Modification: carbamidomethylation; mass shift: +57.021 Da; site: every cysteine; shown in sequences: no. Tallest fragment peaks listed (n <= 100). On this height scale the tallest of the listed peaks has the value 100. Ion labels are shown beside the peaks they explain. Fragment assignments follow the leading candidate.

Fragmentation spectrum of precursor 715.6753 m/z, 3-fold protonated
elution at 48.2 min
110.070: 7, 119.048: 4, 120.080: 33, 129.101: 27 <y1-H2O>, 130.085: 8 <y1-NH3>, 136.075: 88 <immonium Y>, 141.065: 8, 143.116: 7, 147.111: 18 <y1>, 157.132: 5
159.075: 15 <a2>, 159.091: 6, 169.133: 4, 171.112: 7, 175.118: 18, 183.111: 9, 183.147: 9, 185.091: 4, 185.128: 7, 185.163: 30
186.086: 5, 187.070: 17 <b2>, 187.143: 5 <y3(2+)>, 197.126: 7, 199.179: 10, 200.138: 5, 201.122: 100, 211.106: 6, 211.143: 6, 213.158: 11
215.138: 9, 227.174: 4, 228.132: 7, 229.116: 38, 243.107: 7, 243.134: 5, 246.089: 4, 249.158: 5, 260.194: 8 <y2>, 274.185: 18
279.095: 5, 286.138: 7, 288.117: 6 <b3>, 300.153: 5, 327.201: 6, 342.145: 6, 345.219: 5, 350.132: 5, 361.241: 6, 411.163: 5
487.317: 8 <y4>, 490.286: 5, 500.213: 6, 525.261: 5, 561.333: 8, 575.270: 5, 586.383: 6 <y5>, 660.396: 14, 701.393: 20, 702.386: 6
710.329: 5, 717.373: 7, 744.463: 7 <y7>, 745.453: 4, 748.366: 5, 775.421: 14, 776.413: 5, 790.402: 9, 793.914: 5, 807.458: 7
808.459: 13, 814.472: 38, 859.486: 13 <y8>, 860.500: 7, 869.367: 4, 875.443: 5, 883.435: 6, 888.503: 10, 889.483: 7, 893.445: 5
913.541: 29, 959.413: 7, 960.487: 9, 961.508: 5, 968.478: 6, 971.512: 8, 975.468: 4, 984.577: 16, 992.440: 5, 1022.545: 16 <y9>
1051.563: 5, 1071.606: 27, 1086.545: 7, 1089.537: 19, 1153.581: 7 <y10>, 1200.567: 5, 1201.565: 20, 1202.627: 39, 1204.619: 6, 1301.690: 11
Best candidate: GETGEINQYMYDSAVNIIK (prob. 99%)
Formula: C93H145N23O33S | Calculated mass: 2144.0096 Da | Bond coverage: 11 of 18 | Neutral mass: 2144.004 Da
Probable second peptide in the scan: LVNAYGEVVIEAVSKGEDVR (3+), giving 175.12 -> y1, 213.16 -> b2, 274.19 -> y2, 327.20 -> b3, 575.27 -> y5, 790.40 -> y7, 1202.63 -> y11, 1301.69 -> y12

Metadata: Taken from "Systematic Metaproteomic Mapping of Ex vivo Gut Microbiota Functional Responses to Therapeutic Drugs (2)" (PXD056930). The study tests how 312 therapeutic compounds affect the metaproteomes of six ex vivo cultured human gut microbiota, looking at functional redundancy and antimicrobial resistance proteins. This deposit holds two label-free runs from the drug-screen plates. Conditions of this sample: organism: human gut metagenome; material: feces (ex vivo cultured gut microbiota). For digestion, trypsin was used. The peptide ions were fragmented by HCD; the mass spectrometer was Orbitrap Exploris 480.